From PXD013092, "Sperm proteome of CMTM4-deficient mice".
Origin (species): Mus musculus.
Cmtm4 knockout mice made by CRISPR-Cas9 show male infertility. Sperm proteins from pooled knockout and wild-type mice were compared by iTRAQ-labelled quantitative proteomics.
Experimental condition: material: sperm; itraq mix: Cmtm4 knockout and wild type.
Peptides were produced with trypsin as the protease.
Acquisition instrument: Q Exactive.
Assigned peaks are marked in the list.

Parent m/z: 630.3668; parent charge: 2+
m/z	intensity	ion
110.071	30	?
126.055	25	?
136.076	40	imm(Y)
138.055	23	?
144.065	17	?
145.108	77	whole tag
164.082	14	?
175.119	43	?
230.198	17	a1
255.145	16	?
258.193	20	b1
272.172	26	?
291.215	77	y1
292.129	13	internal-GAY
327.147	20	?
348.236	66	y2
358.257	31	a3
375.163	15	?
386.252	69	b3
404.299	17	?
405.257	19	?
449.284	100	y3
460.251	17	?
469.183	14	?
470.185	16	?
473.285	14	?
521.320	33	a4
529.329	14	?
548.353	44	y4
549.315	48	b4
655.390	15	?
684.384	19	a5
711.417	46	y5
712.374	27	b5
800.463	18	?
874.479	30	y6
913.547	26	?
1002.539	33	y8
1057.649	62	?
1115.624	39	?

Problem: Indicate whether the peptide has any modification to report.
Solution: Yes, it bears an iTRAQ 4-plex tag on the N-terminus and an iTRAQ 4-plex tag on K9.

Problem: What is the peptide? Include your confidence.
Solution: (+144.10)-LGAYYVTGK(+144.10), probability 0.99

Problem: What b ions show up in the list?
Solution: b1, b3, b4 and b5.